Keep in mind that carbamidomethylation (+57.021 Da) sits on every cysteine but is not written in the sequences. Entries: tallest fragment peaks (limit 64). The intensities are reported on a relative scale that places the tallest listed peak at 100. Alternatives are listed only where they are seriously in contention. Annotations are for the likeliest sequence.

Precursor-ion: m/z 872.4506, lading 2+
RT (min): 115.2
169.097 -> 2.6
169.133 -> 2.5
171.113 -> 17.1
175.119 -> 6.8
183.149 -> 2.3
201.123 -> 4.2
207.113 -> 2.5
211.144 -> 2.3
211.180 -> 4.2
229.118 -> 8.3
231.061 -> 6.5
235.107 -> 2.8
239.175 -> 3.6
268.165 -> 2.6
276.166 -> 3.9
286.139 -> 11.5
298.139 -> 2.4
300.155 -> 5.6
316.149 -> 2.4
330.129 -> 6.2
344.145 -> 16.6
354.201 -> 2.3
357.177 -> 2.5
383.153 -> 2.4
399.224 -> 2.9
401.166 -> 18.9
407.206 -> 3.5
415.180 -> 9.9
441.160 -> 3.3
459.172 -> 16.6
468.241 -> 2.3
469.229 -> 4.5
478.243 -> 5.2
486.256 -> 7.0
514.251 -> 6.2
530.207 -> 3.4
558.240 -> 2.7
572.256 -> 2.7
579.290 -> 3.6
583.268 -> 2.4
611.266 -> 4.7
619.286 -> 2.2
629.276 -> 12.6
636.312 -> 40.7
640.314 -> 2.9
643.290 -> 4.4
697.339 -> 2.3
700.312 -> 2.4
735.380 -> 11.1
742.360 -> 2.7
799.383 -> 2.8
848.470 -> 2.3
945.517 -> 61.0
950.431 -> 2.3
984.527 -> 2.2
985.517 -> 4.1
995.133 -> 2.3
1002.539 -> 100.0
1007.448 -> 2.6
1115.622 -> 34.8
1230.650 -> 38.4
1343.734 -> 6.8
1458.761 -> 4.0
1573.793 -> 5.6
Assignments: 175.119 [y1 +R], 276.166 [y2 +T], 407.206 [y3 +M], 478.243 [y4 +A], 579.290 [y5 +T], 636.312 [y6 +G], 735.380 [y7 +V], 848.470 [y8 +L], 945.517 [y9 +P], 1002.539 [y10 +G], 1115.622 [y11 +L], 1230.650 [y12 +D], 1343.734 [y13 +L], 1458.761 [y14 +D], 1573.793 [y15 +D], 171.113 [b2 +AV], 286.139 [b3 +D], 401.166 [b4 +D], 514.251 [b5 +L], 629.276 [b6 +D], 742.360 [b7 +L], 799.383 [b8 +G], 619.286 [y6-NH3], 984.527 [y10-H2O], 985.517 [y10-NH3], 383.153 [b4-H2O], 611.266 [b6-H2O], 486.256 [a5], 183.149 [internal PL-CO], 201.123 [internal DL-CO], 211.144 [internal PL], 229.118 [internal DL], 231.061 [internal DD], 268.165 [internal LGP], 330.129 [internal VDD], 344.145 [internal DDL], 399.224 [internal LDLG], 459.172 [internal DDLD]
Top candidate: AVDDLDLGPLVGTAMTR (99%)
Modifications: none
Calculated monoisotopic mass: 1742.8873 Da
Share of listed intensity explained: 85%
Cleavages seen: 15 of 16
Species: Ruegeria pomeroyi
Precursor neutral mass: 1742.887 Da

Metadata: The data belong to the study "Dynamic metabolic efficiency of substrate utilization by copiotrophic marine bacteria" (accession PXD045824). Species in the dataset: Alteromonas macleodii and Ruegeria pomeroyi DSS-3. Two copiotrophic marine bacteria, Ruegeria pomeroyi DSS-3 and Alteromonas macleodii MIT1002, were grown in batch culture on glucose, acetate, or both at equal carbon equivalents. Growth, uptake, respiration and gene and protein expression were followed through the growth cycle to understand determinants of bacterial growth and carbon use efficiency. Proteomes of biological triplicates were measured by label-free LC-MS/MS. The sample: strain: DSS-3; material: cells; medium: acetate. Proteins were digested with trypsin. The peptides were measured on Orbitrap Fusion.